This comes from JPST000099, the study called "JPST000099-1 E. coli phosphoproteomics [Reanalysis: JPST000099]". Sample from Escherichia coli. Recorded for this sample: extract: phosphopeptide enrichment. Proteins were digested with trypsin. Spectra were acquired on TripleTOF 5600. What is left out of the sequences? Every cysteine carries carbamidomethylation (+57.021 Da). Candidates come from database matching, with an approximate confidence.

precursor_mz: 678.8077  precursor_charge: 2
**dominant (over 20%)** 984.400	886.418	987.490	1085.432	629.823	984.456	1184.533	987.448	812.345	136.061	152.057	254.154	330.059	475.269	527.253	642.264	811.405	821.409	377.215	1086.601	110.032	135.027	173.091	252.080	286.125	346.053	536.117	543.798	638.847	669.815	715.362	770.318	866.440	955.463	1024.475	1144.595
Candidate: ATVTGDGLS(+79.97)QEAK (strong, 90%)
Calculated monoisotopic mass: 1355.5970 Da
Precursor error: +2.8 ppm
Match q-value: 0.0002
Taxon: Escherichia coli
Neutral mass: 1355.601 Da
Order taken from the database: A1-T2, G5-D6, G7-L8, S9-K13
Peak annotations:
- 173.09: b2
- 254.15: b3-H2O
- 527.25: b6-H2O
- 629.82: parent-H3PO4(2+)
- 715.36: b8
- 812.35: y7
- 886.42: y9-H3PO4
- 984.40: y9
- 987.49: y10-H3PO4
- 1085.43: y10
- 1184.53: y11